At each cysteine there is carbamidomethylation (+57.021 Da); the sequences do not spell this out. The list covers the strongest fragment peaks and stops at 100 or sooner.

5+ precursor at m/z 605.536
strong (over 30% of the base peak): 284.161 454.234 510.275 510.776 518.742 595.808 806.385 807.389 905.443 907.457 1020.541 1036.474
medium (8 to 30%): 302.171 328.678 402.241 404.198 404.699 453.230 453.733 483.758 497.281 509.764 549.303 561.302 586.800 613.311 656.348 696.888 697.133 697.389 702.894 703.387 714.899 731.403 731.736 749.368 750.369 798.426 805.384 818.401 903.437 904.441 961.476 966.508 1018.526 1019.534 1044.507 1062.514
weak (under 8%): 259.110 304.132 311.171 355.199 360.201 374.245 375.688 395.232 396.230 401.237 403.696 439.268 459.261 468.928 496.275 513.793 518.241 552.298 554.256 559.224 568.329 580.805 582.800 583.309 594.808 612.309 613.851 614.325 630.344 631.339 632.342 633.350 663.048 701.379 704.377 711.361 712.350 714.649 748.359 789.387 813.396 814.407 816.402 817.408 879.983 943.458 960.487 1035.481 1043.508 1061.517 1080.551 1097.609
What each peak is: none
Plausible peptides: unidentified
Observed mass: 3022.644 Da

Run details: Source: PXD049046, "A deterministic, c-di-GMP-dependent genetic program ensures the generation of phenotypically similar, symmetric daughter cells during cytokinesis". Species sampled: Myxococcus xanthus. Experimental condition: material: cells; treatment: biotin 100 µM and cephalexin 35 µg/ml; time: 4 h; medium: 1% CTT liquid medium; extract: streptavidin enrichment of biotinylated proteins, on-bead tryptic digest. Digest: trypsin. Acquired on Orbitrap Exploris 480 with HCD.